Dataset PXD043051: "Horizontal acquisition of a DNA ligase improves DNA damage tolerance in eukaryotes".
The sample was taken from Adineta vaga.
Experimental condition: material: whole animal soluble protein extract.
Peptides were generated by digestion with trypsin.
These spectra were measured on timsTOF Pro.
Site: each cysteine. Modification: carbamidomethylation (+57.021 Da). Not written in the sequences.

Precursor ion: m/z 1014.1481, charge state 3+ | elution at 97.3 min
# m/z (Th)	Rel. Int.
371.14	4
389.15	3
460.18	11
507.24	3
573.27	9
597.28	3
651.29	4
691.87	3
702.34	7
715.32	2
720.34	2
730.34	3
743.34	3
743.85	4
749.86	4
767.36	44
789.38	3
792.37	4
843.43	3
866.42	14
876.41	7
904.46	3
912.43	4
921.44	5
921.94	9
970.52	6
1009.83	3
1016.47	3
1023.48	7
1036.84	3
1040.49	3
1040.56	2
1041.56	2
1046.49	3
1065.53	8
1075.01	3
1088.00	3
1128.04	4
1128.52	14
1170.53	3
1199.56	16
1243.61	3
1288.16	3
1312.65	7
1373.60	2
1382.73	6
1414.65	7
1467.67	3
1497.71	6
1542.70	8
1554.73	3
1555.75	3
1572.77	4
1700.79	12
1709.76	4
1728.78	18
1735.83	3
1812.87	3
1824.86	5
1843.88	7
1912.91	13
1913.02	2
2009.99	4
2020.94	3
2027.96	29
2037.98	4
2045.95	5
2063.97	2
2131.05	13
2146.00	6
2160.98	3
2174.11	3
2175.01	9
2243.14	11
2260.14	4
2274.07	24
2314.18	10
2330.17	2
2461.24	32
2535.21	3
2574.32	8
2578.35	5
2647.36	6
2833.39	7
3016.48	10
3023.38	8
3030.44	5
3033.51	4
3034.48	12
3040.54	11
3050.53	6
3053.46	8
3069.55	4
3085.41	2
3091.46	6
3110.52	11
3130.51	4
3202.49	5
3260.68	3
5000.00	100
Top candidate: ICHSVGGGSDISMLAGWLADFVPYTSDGK - 90%
Molecular formula: C134H202N34O43S2 | Monoisotopic mass: 3039.4106 Da | Share of listed intensity explained: 36% | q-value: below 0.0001 | Observed mass: 3039.422 Da
Interpreted peaks:
* 507.24 = y5
* 597.28 = b5
* 651.29 = b13²⁺
* 743.34 = b15²⁺
* 743.85 = b15²⁺ M+1
* 749.86 = y13²⁺
* 767.36 = y7
* 866.42 = y8
* 912.43 = b18-H2O²⁺
* 921.44 = b18²⁺
* 921.94 = b18²⁺ M+1
* 1088.00 = b21²⁺
* 1128.04 = y21-H2O²⁺
* 1128.52 = y10
* 1170.53 = b12
* 1199.56 = y11
* 1312.65 = y12
* 1414.65 = b14
* 1467.67 = b15-H2O
* 1542.70 = b16
* 1555.75 = y14
* 1700.79 = a17
* 1728.78 = b17
* 1912.91 = b19
* 2027.96 = b20
* 2175.01 = b21
* 2274.07 = b22